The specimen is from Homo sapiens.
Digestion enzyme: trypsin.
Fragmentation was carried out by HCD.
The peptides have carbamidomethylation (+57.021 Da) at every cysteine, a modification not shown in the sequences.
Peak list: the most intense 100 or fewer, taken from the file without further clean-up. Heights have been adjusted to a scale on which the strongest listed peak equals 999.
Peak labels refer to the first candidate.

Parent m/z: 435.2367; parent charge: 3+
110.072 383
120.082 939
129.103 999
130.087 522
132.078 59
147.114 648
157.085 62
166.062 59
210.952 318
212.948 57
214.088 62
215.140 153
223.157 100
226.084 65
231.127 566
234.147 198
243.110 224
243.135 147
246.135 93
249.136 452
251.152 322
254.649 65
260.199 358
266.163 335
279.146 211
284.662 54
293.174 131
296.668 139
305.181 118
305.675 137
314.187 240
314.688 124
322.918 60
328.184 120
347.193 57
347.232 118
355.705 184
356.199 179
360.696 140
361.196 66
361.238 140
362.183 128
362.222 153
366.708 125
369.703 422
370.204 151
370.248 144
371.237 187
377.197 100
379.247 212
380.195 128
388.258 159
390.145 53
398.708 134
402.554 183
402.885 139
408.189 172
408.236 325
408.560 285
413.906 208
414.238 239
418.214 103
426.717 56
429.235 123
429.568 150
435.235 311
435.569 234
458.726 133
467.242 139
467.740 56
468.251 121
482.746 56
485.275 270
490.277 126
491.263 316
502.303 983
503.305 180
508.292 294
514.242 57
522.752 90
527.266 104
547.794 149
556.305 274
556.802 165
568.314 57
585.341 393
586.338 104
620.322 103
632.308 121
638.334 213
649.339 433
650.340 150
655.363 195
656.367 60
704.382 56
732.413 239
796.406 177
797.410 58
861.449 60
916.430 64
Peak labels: H immonium at 110.07, F immonium at 120.08, y1-H2O at 129.10, y1-NH3 at 130.09, y1 at 147.11, int LE-CO at 215.14, int HL-CO at 223.16, int NQ at 243.11, int LE at 243.14, b4-NH3^2+ at 246.14, b2-NH3 at 249.14, int HL at 251.15, b4^2+ at 254.65, y2 at 260.20, b2 at 266.16, b5^2+ at 328.18, b3-H2O at 361.24, int HLE-H2O at 362.18, b3-NH3 at 362.22, y6-CH4SO^2+ at 366.71, y3-H2O at 370.25, b3 at 379.25, int HLE at 380.20, y3 at 388.26, int M[Oxidation]NQ at 390.15, y6^2+ at 398.71, precursor-CH4SO^3+ at 413.91, precursor-CH4SO^3+ isotope at 414.24, precursor-H2O^3+ at 429.24, precursor-H2O^3+ isotope at 429.57, precursor^3+ at 435.24, precursor^3+ isotope at 435.57, b7^2+ at 458.73, y4-NH3 at 485.28, b4-H2O at 490.28, b4-NH3 at 491.26, y4 at 502.30, y4 isotope at 503.31, b4 at 508.29, b8-NH3^2+ at 514.24, b8^2+ at 522.75, int HLEF at 527.27, y5-CH4SO at 585.34, y5-NH3 at 632.31, b5-NH3 at 638.33, y5 at 649.34, y5 isotope at 650.34, b5 at 655.36, b5 isotope at 656.37, y6-CH4SO at 732.41, y6 at 796.41, y6 isotope at 797.41, y7-CH4SO at 861.45
ID: KHLEFM[Oxidation]NQLK
Probability correct: 0.99
Molecular formula: C58H94N16O16S
Calculated mass: 1302.6754 Da
Precursor mass error: +9.8 ppm
Matched intensity: 66%
From protein: Kinesin light chain 1 (KLC1, Q07866)